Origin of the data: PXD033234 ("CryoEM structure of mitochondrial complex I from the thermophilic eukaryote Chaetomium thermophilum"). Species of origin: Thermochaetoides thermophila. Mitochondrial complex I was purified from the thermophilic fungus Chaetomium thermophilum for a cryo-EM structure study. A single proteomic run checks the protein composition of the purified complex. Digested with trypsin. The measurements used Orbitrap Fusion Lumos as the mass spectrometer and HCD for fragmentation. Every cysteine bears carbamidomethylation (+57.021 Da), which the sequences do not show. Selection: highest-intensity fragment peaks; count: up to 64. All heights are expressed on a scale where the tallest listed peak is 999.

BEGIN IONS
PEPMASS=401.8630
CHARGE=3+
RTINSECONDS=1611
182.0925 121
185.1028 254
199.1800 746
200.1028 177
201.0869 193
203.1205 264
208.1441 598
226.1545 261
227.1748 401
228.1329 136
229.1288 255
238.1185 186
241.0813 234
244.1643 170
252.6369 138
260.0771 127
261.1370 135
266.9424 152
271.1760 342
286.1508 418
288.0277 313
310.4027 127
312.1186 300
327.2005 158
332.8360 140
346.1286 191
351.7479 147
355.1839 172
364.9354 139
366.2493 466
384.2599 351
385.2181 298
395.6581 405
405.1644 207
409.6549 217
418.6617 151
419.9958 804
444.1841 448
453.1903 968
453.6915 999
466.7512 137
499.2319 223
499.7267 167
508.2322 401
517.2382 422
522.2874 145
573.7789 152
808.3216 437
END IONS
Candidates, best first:
* GIKPPGYYER with an aluminium ion in place of three protons (+23.958 Da); the site is not settled [uncertain]
Precursor neutral mass: 1202.567 Da
Explained peaks: 808.3216 y6+, 453.1903 y7++, 517.2382 y8++, 573.7789 y9++, 395.6581 y6-H2O++, 444.1841 y7-H2O++, 508.2322 y8-H2O++, 453.6915 y7++ isotope